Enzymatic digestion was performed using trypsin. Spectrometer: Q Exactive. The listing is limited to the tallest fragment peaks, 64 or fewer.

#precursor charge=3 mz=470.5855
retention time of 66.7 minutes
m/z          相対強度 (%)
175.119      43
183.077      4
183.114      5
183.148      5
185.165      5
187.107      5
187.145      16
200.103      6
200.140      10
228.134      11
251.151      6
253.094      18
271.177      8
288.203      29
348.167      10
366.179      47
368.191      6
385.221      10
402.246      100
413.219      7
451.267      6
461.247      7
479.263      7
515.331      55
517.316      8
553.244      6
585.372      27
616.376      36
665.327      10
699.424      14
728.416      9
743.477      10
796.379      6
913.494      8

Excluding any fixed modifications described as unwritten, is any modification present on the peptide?
The answer is no.

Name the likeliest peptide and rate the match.
LDHLGEETLNLR (prob. 99%)

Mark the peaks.
402.25 = y3, 515.33 = y4, 366.18 = b3, 175.12 = y1, 616.38 = y5, 288.20 = y2, 253.09 = internal-DH, 228.13 = internal-LN, 348.17 = b3-H2O, 665.33 = b6, 200.14 = internal-LN-CO, 385.22 = y3-NH3, 271.18 = y2-NH3, 479.26 = b4, 461.25 = b4-H2O, 451.27 = a4, 251.15 = internal-HL

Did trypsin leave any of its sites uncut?
Zero missed sites.